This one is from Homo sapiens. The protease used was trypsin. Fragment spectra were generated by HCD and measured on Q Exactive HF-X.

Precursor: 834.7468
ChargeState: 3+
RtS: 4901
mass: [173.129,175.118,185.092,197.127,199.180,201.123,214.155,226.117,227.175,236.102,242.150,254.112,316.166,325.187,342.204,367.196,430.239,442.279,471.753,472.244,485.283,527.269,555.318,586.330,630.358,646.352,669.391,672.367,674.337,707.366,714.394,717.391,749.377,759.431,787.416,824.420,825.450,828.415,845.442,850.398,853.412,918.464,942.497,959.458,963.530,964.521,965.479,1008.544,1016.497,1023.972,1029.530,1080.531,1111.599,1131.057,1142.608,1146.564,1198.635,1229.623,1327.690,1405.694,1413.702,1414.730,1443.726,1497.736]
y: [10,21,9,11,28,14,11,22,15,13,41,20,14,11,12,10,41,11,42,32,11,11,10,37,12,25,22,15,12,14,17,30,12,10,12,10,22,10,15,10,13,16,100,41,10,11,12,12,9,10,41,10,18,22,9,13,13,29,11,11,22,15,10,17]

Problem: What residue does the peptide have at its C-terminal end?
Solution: That is arginine (R).

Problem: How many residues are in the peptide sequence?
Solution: 21 residues long.

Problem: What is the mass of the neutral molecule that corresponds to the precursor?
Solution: Computed: 2501.219 Da. Method: (m/z − 1.00728) × 3.

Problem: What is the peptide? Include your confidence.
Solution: IQTLEPDNWMKEVMLFGHGTR (almost certain, 99%)

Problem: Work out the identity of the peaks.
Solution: 959.46 -> y16++ | 242.15 -> b2 | 1131.06 -> y19++ | 175.12 -> y1 | 918.46 -> y8 | 316.17 -> y3-NH3 | 853.41 -> y14++ | 1146.56 -> y10 | 787.42 -> y7 | 674.34 -> y6 | 214.16 -> a2 | 527.27 -> y5 | 1405.69 -> y12 | 325.19 -> b3-H2O | 1023.97 -> y17++ | 1080.53 -> y18++

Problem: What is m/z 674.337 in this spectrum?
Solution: For m/z 674.337, the assignment is y6: the last 6 residues (FGHGTR), charge 1+.